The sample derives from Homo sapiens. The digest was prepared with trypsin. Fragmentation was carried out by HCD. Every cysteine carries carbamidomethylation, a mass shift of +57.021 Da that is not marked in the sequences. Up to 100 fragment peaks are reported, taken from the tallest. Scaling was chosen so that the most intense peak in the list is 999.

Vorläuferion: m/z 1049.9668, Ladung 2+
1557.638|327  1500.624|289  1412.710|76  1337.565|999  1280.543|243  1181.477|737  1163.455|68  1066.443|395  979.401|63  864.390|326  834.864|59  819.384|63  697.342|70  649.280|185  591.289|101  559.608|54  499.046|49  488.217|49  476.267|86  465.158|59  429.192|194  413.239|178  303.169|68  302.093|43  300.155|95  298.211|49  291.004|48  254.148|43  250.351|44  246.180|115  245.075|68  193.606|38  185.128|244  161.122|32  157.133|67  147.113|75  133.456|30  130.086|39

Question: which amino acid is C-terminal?
Lysine [K].

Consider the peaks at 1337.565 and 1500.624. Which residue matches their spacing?
A residue mass of 163.063, that of tyrosine (Y), matches the observed gap of 163.059.

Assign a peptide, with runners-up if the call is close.
1) LALDEGYGVDSDGSEDTEVK (0.99)

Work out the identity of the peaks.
[(130.09, "y_1-NH3"), (147.11, "y_1"), (157.13, "a_2"), (185.13, "b_2"), (245.08, "int(DE)"), (246.18, "y_2"), (298.21, "b_3"), (300.16, "int(ALD)"), (413.24, "b_4"), (465.16, "int(DEGY)"), (476.27, "y_4"), (591.29, "y_5"), (819.38, "b_8"), (864.39, "y_8"), (1066.44, "y_10"), (1163.46, "y_11-H2O"), (1181.48, "y_11"), (1280.54, "y_12"), (1337.57, "y_13"), (1500.62, "y_14"), (1557.64, "y_15")]

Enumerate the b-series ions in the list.
b2, b3, b4 and b8.

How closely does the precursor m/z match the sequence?
The mass error is -1.7 ppm, as the calculated m/z is 1049.9686.

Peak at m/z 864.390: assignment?
Ion y_8 is the peak at m/z 864.390: the last 8 residues (GSEDTEVK), charge 1+.